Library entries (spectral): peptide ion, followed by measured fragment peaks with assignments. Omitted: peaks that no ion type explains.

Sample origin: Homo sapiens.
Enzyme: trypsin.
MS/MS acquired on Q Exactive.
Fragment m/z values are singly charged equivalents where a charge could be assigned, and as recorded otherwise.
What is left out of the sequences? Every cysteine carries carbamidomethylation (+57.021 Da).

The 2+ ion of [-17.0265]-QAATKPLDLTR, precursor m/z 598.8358
714.413; 100 = y6
84.081; 19 = imm(K-NH3)
230.150; 14 = int(TK)
389.251; 14 = y3
175.119; 12 = y1
86.097; 10 = imm(L/I)
355.160; 8 = b4
842.502; 8 = y7
212.139; 5 = int(TK-H2O)
254.113; 5 = b3
421.759; 4 = y7^2
145.097; 4 = int(AT-CO)
589.828; 3 = prec-H2O^2
465.241; 2 = b5-H2O
617.363; 2 = y5
504.275; 2 = y4
943.545; 2 = y8
84.045; 2 = a1
226.118; 2 = a3
173.092; 1 = int(AT)
327.166; 1 = a4
155.081; 1 = a2
Reliability: high

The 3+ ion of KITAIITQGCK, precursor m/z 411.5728
86.097; 100 = imm(L/I)
129.102; 19 = y1-H2O
593.270; 17 = y5
527.353; 16 = b5
364.165; 16 = y3
101.071; 11 = imm(Q)
147.113; 10 = y1
475.196; 7 = y4-NH3
414.271; 7 = b4
499.360; 6 = a5
307.143; 6 = y2
130.086; 5 = y1-NH3
492.222; 4 = y4
230.113; 4 = int(TQ)
286.176; 4 = int(ITA)
157.133; 4 = int(AI-CO)
474.213; 3 = y4-H2O
185.128; 3 = int(AI)
133.043; 3 = imm(C(cam))
197.128; 2 = int(IT-H2O)
214.191; 2 = a2
706.350; 2 = y6
187.143; 1 = int(IT-CO)
101.107; 1 = a1
386.275; 1 = a4
287.136; 1 = int(TQG)
688.343; 1 = y6-H2O
215.139; 1 = int(IT)
Reliability: high